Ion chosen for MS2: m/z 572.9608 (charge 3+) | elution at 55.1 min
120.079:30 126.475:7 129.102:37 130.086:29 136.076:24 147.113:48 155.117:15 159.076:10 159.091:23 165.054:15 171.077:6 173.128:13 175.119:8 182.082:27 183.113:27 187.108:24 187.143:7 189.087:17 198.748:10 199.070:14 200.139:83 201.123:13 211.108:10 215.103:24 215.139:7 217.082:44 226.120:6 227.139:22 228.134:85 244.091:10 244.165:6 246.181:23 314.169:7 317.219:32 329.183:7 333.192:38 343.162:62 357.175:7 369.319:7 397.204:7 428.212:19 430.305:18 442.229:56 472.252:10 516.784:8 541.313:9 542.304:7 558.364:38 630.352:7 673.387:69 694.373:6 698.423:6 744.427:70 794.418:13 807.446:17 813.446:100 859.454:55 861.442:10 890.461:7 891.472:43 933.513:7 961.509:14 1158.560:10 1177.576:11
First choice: NLDVVTDTDADQLAVK
Confidence: high, 99%
Alternatives: none close
Mods: none; Share of listed intensity explained: 63%; Cleavages seen: 11 of 15; Protein's organism: Sordaria macrospora
Matched peaks: y1 (147.113); y2 (246.181); y3 (317.219); y4 (430.305); y5 (558.364); y6 (673.387); y7 (744.427); y8 (859.454); b2 (228.134); b3 (343.162); b4 (442.229); y1-H2O (129.102); y1-NH3 (130.086); y11-H2O (1158.560); b2-NH3 (211.108); a2 (200.139); internal-VT-CO (173.128); internal-VT-H2O (183.113); internal-DV-CO (187.108); internal-TD-CO (189.087); internal-TD-H2O (199.070); internal-VT (201.123); internal-DV (215.103); internal-TD (217.082); internal-DQ (244.091); internal-DVV (314.169); internal-DQL (357.175); internal-ADQL (428.212)

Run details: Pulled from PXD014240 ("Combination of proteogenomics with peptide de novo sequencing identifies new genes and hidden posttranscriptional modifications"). Sample species: Sordaria macrospora. Recorded for this sample: strain: R19027 (wild type); genotype: wild type; genome: PRJNA391581; material: mycelium; time: 7 days; medium: BMM liquid medium; method: trypsin digestion, pH 8. Proteolysis: trypsin.